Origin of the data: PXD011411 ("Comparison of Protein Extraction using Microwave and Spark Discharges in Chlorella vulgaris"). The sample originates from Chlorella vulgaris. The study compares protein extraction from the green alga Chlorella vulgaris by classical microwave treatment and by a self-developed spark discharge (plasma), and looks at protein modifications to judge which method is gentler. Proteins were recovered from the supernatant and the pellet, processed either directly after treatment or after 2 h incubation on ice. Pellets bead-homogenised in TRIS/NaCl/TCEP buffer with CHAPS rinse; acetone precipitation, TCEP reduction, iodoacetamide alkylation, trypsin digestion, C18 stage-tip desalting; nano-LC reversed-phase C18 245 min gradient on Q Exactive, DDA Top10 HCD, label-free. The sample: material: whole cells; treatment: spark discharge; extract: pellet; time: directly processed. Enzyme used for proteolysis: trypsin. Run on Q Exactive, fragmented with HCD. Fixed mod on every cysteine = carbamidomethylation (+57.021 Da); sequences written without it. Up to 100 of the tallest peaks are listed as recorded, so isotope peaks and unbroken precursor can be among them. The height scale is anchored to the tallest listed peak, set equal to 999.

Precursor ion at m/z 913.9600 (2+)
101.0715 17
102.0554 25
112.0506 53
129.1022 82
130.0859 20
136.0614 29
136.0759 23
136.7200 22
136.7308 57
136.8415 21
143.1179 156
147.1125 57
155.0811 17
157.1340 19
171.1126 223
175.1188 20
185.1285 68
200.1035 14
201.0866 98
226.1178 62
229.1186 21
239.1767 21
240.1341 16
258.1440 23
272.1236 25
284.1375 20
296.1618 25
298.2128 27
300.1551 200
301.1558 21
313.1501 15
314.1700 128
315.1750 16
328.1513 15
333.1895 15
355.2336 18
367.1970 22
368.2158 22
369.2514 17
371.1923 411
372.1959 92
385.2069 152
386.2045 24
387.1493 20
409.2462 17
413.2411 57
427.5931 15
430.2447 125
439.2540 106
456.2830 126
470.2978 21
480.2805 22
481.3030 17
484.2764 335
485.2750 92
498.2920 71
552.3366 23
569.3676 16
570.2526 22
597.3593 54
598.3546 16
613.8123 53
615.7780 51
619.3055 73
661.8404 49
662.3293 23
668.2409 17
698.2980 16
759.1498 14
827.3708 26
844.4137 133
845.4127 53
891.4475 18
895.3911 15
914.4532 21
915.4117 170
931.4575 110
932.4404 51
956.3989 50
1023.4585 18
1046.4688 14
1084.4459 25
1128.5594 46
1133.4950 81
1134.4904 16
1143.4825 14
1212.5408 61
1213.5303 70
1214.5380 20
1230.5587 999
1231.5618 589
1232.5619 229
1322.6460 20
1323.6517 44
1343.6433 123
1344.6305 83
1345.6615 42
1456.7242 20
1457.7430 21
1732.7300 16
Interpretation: AVEALLPSDSPQSQEQK (confidence 99%)
Modified residues: none
Elemental formula: C77H127N21O30
Precursor error: -0.2 ppm
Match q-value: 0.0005
Taxon: Chlorella vulgaris
Precursor neutral mass: 1825.905 Da
Interpreted peaks:
101.0715  imm(Q)
102.0554  imm(E)
129.1022  y1-H2O
130.0859  y1-NH3
143.1179  a2
147.1125  y1
157.1340  internal-AL-CO
171.1126  b2
185.1285  internal-AL
201.0866  internal-EA
226.1178  internal-PQ
229.1186  internal-VE
258.1440  y2-NH3
296.1618  internal-EAL-H2O
298.2128  internal-ALL
300.1551  b3
301.1558  b3 iso1
313.1501  internal-SPQ
314.1700  internal-EAL
315.1750  internal-EAL iso1
371.1923  b4
372.1959  b4 iso1
386.2045  y3-H2O
387.1493  internal-PSDS
413.2411  internal-VEAL
456.2830  a5
484.2764  b5
485.2750  b5 iso1
569.3676  a6
570.2526  internal-PQSQE
597.3593  b6
615.7780  y11^2
619.3055  y5
844.4137  y7
845.4127  y7 iso1
1046.4688  y9
1133.4950  y10
1134.4904  y10 iso1
1212.5408  y11-H2O
1213.5303  y11-NH3
1214.5380  y11-NH3 iso1
1230.5587  y11
1231.5618  y11 iso1
1232.5619  y11 iso2
1343.6433  y12
1456.7242  y13